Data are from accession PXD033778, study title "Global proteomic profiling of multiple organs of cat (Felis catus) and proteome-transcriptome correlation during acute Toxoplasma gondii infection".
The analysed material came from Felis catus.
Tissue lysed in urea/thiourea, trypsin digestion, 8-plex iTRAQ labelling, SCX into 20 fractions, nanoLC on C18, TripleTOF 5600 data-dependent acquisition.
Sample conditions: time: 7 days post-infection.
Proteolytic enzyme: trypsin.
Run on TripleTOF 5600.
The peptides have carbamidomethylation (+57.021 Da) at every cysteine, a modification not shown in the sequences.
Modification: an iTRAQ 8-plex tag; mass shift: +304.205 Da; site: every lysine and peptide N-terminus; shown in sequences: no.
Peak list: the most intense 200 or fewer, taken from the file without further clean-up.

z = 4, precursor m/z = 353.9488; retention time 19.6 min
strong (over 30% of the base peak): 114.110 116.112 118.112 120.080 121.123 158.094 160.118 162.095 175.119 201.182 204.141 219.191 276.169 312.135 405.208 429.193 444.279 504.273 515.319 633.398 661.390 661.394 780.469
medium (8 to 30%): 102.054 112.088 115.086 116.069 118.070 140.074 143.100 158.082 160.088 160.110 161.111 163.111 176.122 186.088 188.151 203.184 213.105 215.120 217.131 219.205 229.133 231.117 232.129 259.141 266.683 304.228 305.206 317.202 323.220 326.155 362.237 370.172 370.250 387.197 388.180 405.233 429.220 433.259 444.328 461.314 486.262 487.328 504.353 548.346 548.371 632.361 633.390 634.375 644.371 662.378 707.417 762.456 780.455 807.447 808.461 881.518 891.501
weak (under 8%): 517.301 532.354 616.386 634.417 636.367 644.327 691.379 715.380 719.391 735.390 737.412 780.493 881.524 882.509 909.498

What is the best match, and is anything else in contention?
RAEFTVETR - very high, 99%

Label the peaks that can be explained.
immonium E	102.054
immonium R-NH3	112.088
reporter	114.110
reporter	116.112
reporter	118.112
reporter	121.123
y1-NH3	158.094
y1	175.119
y2-NH3	259.141
b2++	266.683
y2	276.169
y3-H2O	387.197
y3-NH3	388.180
y3	405.208
b1	461.314
y4-H2O	486.262
y4	504.273
a2	504.353
b2-NH3	515.319
b2	532.354
a3	633.398
b3-NH3	644.371
b3	661.394
a4	780.469
b4	808.461
a5	881.518
b5-H2O	891.501
b5	909.498